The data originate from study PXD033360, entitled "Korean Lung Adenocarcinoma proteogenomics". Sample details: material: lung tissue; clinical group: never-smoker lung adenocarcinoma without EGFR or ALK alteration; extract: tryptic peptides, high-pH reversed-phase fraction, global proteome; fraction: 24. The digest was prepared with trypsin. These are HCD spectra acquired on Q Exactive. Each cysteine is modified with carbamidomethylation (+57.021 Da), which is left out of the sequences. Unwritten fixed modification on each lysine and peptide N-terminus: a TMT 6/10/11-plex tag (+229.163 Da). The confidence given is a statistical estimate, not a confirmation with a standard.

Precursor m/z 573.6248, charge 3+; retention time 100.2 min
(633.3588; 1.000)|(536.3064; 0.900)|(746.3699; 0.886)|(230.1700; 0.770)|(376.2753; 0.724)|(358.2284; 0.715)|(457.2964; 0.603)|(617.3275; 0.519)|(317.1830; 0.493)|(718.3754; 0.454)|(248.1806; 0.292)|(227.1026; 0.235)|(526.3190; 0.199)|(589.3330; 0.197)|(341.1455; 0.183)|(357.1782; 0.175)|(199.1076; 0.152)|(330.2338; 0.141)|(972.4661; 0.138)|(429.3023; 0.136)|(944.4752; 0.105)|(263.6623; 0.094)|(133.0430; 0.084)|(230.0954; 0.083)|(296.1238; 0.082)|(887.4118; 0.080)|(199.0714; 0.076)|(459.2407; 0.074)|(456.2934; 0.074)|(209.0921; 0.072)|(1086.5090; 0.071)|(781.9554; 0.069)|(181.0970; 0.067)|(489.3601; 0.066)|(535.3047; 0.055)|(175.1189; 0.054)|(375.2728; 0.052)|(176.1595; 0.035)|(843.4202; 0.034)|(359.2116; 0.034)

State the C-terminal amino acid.
Lysine, K.

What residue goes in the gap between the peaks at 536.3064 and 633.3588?
The residue mass of proline (P) is 97.0528, which matches the gap of 97.0524.

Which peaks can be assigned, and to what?
376.2753 [y1], 536.3064 [y2], 633.3588 [y3], 317.1830 [y3^2], 358.2284 [b1], 457.2964 [b2], 617.3275 [b3], 746.3699 [b4], 843.4202 [b5], 972.4661 [b6], 1086.5090 [b7], 330.2338 [a1], 429.3023 [a2], 589.3330 [a3], 718.3754 [a4], 944.4752 [a6], 199.1076 [internal EP-28], 209.0921 [internal EP-18], 227.1026 [internal EP], 341.1455 [internal PEN], 133.0430 [imm(C(cam))], 230.1700 [cleaved tag]

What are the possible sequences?
QVCEPENPCK - 0.99